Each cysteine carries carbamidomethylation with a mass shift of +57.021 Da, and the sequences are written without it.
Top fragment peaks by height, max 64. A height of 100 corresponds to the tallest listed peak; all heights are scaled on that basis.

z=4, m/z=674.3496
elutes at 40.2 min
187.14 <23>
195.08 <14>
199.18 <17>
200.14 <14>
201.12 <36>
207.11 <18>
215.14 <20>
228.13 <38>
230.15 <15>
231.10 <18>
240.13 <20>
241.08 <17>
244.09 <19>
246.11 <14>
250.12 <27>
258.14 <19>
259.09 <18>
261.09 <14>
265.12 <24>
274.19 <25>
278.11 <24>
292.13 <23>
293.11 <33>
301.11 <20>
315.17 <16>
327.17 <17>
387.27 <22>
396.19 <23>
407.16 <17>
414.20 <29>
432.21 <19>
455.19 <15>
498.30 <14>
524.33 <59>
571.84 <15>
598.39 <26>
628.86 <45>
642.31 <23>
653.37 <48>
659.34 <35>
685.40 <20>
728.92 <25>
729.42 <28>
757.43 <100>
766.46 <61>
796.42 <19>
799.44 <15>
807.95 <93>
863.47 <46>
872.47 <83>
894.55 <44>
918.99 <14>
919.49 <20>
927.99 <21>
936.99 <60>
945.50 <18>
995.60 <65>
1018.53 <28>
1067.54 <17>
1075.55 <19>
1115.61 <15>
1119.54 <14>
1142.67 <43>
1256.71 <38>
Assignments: {"y2": 274.19, "y3": 387.27, "y4": 524.33, "y5": 653.37, "y6": 766.46, "y7": 894.55, "y8": 995.60, "y8²⁺": 498.30, "y9": 1142.67, "y9²⁺": 571.84, "y10": 1256.71, "y10²⁺": 628.86, "y11²⁺": 685.40, "y12²⁺": 728.92, "y13²⁺": 757.43, "y14²⁺": 807.95, "y15²⁺": 872.47, "y16²⁺": 936.99, "y17²⁺": 1018.53, "y18²⁺": 1075.55, "b3": 258.14, "b5": 432.21, "b7": 659.34, "y14-NH3²⁺": 799.44, "y15-H2O²⁺": 863.47, "y16-H2O²⁺": 927.99, "b3-H2O": 240.13, "b4-H2O": 327.17, "b5-H2O": 414.20, "b7-NH3": 642.31, "a3": 230.15, "int. LN-CO": 200.14, "int. SL": 201.12, "int. LN": 228.13, "int. ET": 231.10, "int. EE-H2O": 241.08, "int. TGS": 246.11, "int. NY-CO": 250.12, "int. EE": 259.09, "int. YE-CO": 265.12, "int. NY": 278.11, "int. YE": 293.11, "int. SLN": 315.17, "int. NYE": 407.16, "y12²⁺ M+1": 729.42}
ID: IGSSSLNYEETGSLNFTKLEHLVR
Assignment confidence: high, 99%
Mods: none
Molecular formula: C118H188N32O40
Calculated mass: 2693.3661 Da
Share of listed intensity explained: 81%
Cleavages seen: 19 of 23
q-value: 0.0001
Protein: Glutamate 5-kinase (proB, C7G7F4)
Residues whose order the peaks leave open: I1-S3, V23-R24

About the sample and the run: The sample originates from Roseburia intestinalis L1-82. The sample was digested using trypsin. Run on Q Exactive, fragmented with HCD.